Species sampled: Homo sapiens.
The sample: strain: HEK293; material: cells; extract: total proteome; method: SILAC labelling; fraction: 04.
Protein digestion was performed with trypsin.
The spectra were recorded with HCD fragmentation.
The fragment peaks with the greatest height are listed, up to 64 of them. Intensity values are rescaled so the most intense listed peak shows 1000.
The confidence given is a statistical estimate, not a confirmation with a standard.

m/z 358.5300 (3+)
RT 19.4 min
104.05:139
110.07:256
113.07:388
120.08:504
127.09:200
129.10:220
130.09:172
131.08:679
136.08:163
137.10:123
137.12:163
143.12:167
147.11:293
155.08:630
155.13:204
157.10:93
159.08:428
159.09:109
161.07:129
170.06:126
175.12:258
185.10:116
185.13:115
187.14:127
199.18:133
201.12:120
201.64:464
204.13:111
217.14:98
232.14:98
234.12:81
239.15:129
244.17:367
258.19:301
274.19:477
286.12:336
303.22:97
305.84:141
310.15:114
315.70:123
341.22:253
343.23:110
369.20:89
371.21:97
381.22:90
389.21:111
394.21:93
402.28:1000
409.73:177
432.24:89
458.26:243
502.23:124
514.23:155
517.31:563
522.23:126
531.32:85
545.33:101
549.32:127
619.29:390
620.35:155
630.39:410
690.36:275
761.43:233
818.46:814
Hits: {"ASPGMIDVRK": "99%"}
Mods: none; Chemical formula: C45H80N14O14S; Monoisotopic mass: 1072.5699 Da; Precursor mass error: -1.6 ppm; Intensity explained: 45%; Protein: Kinesin-like protein KIF7 (KIF7, Q2M1P5); Position in protein: 1331-1340; Observed mass: 1072.568 Da
Peak labels:
104.05:139 imm M
110.07:256 n/a
113.07:388 n/a
120.08:504 n/a
127.09:200 n/a
129.10:220 y1-H2O
130.09:172 y1-NH3
131.08:679 a2
136.08:163 n/a
137.10:123 n/a
137.12:163 n/a
143.12:167 n/a
147.11:293 y1
155.08:630 n/a
155.13:204 n/a
157.10:93 n/a
159.08:428 b2
159.09:109 n/a
161.07:129 n/a
170.06:126 n/a
175.12:258 n/a
185.10:116 n/a
185.13:115 n/a
187.14:127 n/a
199.18:133 n/a
201.12:120 n/a
201.64:464 y3++
204.13:111 n/a
217.14:98 n/a
232.14:98 n/a
234.12:81 n/a
239.15:129 n/a
244.17:367 n/a
258.19:301 n/a
274.19:477 n/a
286.12:336 PGM internal
303.22:97 y2
305.84:141 y8+++
310.15:114 n/a
315.70:123 y5++
341.22:253 n/a
343.23:110 n/a
369.20:89 n/a
371.21:97 n/a
381.22:90 y6++
389.21:111 n/a
394.21:93 n/a
402.28:1000 y3
409.73:177 y7++
432.24:89 n/a
458.26:243 y8++
502.23:124 n/a
514.23:155 PGMID internal
517.31:563 y4
522.23:126 n/a
531.32:85 n/a
545.33:101 n/a
549.32:127 n/a
619.29:390 n/a
620.35:155 n/a
630.39:410 y5
690.36:275 n/a
761.43:233 y6
818.46:814 y7